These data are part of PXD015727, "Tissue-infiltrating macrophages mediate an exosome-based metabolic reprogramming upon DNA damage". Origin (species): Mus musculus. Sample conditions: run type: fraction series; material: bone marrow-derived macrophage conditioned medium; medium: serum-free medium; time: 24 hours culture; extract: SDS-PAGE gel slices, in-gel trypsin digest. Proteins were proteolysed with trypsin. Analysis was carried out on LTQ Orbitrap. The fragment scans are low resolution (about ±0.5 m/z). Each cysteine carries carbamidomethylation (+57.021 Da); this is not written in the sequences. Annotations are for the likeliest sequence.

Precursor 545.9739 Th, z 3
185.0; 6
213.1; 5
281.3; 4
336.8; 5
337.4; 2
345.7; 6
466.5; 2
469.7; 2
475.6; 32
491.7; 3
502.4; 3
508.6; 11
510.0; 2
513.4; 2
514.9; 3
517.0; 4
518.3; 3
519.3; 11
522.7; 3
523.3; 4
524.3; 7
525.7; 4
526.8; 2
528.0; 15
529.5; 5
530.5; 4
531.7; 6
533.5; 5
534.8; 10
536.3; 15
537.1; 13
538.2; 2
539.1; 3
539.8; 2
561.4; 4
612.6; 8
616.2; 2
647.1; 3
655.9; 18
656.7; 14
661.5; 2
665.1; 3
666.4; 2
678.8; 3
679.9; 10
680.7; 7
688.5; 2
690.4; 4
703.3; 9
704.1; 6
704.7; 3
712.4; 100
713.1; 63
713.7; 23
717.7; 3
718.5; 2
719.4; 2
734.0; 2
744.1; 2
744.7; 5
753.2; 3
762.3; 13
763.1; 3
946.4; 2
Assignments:
* 561.4 = y5
* 690.4 = y6
* 491.7 = y8^2+
* 612.6 = y10^2+
* 655.9 = y11^2+
* 712.4 = y12^2+
* 475.6 = y12^3+
* 762.3 = y13^2+
* 508.6 = y13^3+
* 213.1 = b2
* 946.4 = b8
* 703.3 = y12-18^2+
* 524.3 = b5-17
Candidate: LVLSKLYEEGSNKR
ID confidence: 0.99
Modified residues: none
Elemental formula: C72H122N20O23
Matched intensity: 41%
Cleavages seen: 7 of 13
Organism: Mus musculus